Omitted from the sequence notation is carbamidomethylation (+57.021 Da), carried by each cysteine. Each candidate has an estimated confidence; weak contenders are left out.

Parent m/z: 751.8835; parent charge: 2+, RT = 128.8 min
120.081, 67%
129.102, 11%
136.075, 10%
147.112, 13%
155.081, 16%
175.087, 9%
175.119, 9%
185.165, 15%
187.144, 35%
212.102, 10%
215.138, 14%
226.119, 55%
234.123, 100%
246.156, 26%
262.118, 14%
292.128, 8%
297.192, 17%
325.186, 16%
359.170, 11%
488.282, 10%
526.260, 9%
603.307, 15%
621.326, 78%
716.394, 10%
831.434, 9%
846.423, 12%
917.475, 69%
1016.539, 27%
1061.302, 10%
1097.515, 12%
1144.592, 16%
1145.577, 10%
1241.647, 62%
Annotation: 175.119: y1 +R, 246.156: y2 +A, 488.282: y4 +LE, 603.307: y5 +D, 716.394: y6 +I, 917.475: y8 +SN, 1016.539: y9 +V, 1144.592: y11 +GA, 1241.647: y12 +P, 621.326: y12(2+), 262.118: b2 +NF, 359.170: b3 +P, 234.123: a2, 155.081: internal-PG, 226.119: internal-PGA, 325.186: internal-PGAV, 526.260: internal-PGAVSN, 120.081: immonium F
Ranked matches:
#1 NFPGAVSNIDLEAR	almost certain, 99%
Molecular formula: C65H103N19O22 | Theoretical neutral mass: 1501.7525 Da | Precursor mass error: -0.0 ppm | Matched intensity: 76% | Backbone bonds with an ion: 9 of 13 | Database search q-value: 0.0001

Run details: Cleavage enzyme: trypsin. Recorded on Q Exactive.